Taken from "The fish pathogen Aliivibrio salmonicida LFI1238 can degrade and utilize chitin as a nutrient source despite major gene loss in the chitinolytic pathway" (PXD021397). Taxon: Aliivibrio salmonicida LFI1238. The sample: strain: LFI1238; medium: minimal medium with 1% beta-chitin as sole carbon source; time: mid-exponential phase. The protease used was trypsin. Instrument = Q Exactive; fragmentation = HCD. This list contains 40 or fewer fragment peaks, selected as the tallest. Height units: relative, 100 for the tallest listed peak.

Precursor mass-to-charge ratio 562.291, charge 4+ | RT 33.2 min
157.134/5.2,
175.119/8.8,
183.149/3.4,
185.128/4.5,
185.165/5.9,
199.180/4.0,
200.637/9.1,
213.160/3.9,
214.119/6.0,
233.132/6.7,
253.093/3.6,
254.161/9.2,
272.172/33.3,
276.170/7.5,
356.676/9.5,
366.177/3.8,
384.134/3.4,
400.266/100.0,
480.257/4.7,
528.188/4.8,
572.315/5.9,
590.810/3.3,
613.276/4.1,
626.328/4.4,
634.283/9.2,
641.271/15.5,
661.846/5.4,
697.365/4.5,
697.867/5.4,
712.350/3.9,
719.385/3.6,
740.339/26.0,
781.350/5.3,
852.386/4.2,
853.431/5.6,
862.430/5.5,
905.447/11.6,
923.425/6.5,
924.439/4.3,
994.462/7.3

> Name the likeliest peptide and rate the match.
{"GSMDHLVIAAAFKGEGFDPRK": 0.99}

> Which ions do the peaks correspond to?
internal IA-CO: 157.134
internal IA: 185.128
internal LV-CO: 185.165
y3++: 200.637
internal LV: 213.160
internal AAA: 214.119
internal DH: 253.093
internal PR: 254.161
internal FK: 276.170
internal DHL: 366.177
internal MDH: 384.134
y3+: 400.266
b5+: 528.188
y10++: 590.810
a6+: 613.276
y11++: 626.328
b6+: 641.271
y12++: 661.846
y13++: 697.365
y13++ 13C: 697.867
y6+: 719.385
b7+: 740.339
b8+: 853.431
y8+: 905.447